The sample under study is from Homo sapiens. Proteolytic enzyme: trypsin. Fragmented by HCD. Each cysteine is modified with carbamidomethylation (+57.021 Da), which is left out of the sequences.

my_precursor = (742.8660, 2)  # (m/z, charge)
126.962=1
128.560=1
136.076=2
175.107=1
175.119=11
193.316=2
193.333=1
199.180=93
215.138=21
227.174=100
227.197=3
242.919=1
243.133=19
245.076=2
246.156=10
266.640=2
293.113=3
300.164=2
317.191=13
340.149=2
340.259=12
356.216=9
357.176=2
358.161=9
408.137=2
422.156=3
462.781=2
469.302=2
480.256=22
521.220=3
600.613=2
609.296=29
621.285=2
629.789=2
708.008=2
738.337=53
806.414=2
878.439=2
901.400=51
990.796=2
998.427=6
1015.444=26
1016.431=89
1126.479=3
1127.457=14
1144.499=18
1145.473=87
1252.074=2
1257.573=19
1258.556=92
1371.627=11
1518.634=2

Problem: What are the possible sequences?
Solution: LLLEN[+0.9840]YEEYAAR
Confidence: firm, 99%
Other possibilities: nothing close

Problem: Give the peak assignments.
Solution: {"Y immonium": 136.076, "y1": 175.119, "a2": 199.180, "int(LE-CO)": 215.138, "b2": 227.174, "int(LE)": 243.133, "int(EN[+0.9840])": 245.076, "y2": 246.156, "int(YE)": 293.113, "y3-NH3": 300.164, "y3": 317.191, "int(LEN[+0.9840]-H2O)": 340.149, "b3": 340.259, "int(LLE)": 356.216, "int(LEN[+0.9840])": 358.161, "int(EN[+0.9840]Y)": 408.137, "int(YEE)": 422.156, "b4": 469.302, "y4": 480.256, "int(LEN[+0.9840]Y)": 521.220, "y5": 609.296, "y10^2+": 629.789, "y6": 738.337, "y7": 901.400, "y8-H2O": 998.427, "y8": 1016.431, "y9-H2O": 1127.457, "y9": 1145.473, "y10": 1258.556, "y11": 1371.627}